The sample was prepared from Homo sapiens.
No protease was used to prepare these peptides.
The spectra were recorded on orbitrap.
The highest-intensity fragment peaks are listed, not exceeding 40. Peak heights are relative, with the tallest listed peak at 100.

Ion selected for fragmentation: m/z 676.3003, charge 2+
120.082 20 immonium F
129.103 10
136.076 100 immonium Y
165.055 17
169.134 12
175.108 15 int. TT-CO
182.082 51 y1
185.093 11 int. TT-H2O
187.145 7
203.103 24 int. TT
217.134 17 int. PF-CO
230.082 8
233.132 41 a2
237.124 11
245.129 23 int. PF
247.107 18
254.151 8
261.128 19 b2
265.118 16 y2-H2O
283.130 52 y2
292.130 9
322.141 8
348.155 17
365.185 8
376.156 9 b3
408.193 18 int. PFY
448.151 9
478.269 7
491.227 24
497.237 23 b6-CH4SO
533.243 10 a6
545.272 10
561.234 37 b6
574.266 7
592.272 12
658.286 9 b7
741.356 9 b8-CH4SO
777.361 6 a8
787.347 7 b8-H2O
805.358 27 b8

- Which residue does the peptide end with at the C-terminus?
  Tyrosine [Y].

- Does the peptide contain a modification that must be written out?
  Yes. To be listed: oxidation on M1.

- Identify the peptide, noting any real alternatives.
  M[Oxidation]LDGGAPFYTTY
Probability: 99%

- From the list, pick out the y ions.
  y1 and y2.

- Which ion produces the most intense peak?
  m/z 136.076 corresponds to immonium Y, i.e. the immonium ion of tyrosine.

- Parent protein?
  Alpha-methylacyl-CoA racemase (AMACR, Q9UHK6), residues 212 to 223.